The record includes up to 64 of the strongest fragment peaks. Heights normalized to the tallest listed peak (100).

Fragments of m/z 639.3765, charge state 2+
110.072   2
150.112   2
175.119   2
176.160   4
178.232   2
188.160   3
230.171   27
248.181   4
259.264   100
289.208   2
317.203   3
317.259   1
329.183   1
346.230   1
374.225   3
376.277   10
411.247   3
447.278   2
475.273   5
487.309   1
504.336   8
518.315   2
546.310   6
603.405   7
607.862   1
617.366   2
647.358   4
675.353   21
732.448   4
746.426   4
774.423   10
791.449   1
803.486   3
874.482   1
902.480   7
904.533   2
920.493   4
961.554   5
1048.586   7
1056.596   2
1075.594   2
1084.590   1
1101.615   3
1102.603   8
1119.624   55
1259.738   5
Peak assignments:
mz,ion
230.171,whole tag
289.208,a1
317.203,b1
346.230,a2
374.225,b2
376.277,y1
447.278,a3
475.273,b3
487.309,y2-NH3
504.336,y2
518.315,a4
546.310,b4
603.405,y3
647.358,a5
675.353,b5
732.448,y4
746.426,a6
774.423,b6
803.486,y5
874.482,a7
902.480,b7
904.533,y6
961.554,y7
ID: [+229.1629]-SGTAEVQK[+229.1629]
Confidence in the match: 99%
Modified residues: a TMT 6/10/11-plex tag on the N-terminus and a TMT 6/10/11-plex tag on K8 | Share of listed intensity explained: 39% | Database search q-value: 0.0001 | Protein's organism: Bacillus subtilis | Precursor neutral mass: 1276.738 Da

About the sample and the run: Origin (species): Bacillus subtilis PY79. Spores lysed in 8 M urea, reduced with TCEP, alkylated with chloroacetamide, digested with LysC and trypsin, C18 desalted, TMT10plex labelled, high-pH reversed-phase fractionated into 8 fractions; nano-UPLC C18 with Orbitrap Fusion Lumos HCD data-dependent acquisition. Sample details: strain: PY79; material: mature spores; extract: high pH reversed-phase peptide fraction; fraction: 3. Peptides were produced with trypsin as the protease.